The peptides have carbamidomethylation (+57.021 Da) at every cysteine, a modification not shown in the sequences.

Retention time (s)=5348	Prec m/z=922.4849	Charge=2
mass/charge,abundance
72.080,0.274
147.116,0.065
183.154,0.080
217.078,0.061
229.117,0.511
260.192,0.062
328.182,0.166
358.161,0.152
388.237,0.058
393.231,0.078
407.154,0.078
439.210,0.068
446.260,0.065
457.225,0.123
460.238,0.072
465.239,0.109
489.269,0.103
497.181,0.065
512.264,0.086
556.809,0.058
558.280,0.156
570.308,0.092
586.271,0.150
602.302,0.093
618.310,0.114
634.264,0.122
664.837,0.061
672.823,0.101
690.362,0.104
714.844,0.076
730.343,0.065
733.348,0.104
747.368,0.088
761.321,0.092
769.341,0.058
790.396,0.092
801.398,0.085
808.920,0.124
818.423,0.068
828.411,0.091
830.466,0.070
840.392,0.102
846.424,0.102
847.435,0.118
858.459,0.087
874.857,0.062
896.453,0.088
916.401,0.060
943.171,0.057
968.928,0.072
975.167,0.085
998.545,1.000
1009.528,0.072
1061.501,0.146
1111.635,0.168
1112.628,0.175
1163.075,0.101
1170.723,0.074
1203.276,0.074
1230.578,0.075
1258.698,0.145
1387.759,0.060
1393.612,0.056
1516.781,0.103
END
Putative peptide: VEVEEFLPAEAAIDAIK [confident, 99%]
Mods: none
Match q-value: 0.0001
Neutral mass: 1842.955 Da
Order taken from the database: V1-E2, P8-A9, E10-I13, D14-A15, I16-K17
Identified fragments:
72.080 → imm. V
229.117 → b2
260.192 → y2
328.182 → b3
358.161 → int EVE
439.210 → b4-18
446.260 → y4
457.225 → b4
586.271 → b5
733.348 → b6
818.423 → a7
828.411 → b7-18
830.466 → y8
846.424 → b7
998.545 → y10
1111.635 → y11
1258.698 → y12
1387.759 → y13
1516.781 → y14

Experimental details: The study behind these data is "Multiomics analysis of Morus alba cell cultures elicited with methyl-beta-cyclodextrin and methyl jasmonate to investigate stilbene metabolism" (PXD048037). The sample under study is from Morus alba. Sample details: material: suspension culture cells; extract: total protein, phenol extraction, tryptic digest. The protease used was trypsin. Instrument: 6550 iFunnel Q-TOF LC/MS (fragmentation by CID).